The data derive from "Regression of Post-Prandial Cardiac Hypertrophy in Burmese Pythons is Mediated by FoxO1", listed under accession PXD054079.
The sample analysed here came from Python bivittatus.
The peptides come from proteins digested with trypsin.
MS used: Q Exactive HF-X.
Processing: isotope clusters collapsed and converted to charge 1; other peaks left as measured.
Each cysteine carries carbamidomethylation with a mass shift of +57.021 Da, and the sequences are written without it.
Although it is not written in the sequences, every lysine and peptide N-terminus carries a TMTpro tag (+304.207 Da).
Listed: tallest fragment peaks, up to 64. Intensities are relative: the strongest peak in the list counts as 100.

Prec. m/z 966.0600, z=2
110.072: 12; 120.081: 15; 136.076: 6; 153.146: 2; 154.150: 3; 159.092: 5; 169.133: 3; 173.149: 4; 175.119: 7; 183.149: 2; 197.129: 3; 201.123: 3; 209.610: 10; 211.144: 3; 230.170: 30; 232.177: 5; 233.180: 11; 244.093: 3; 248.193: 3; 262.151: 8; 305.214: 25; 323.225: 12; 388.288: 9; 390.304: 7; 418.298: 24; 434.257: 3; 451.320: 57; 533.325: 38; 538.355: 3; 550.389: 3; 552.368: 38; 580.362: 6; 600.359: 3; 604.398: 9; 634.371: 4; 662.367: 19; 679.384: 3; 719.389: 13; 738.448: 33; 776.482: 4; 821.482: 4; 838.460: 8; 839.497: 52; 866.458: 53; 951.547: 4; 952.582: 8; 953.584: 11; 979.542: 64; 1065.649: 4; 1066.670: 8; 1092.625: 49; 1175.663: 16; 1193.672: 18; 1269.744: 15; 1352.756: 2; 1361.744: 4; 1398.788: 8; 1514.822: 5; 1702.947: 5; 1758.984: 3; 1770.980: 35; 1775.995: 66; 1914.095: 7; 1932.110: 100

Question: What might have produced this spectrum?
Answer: LDEGFLITWTK
How sure: firm
Lower-ranked matches: nothing close

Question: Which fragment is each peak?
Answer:
120.081  imm(F)
159.092  imm(W)
305.214  whole tag
390.304  a1
418.298  b1
451.320  y1
533.325  b2
552.368  y2
634.371  a3
662.367  b3
719.389  b4
738.448  y3
821.482  y4-H2O
838.460  a5
839.497  y4
866.458  b5
951.547  a6
952.582  y5
979.542  b6
1092.625  b7
1175.663  b8-H2O
1193.672  b8
1269.744  y8
1361.744  b9-H2O
1398.788  y9

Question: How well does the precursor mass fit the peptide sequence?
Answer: From the calculated m/z, 966.0603, an error of -0.3 ppm follows.

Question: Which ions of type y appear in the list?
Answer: y1, y2, y3, y4, y5, y8 and y9.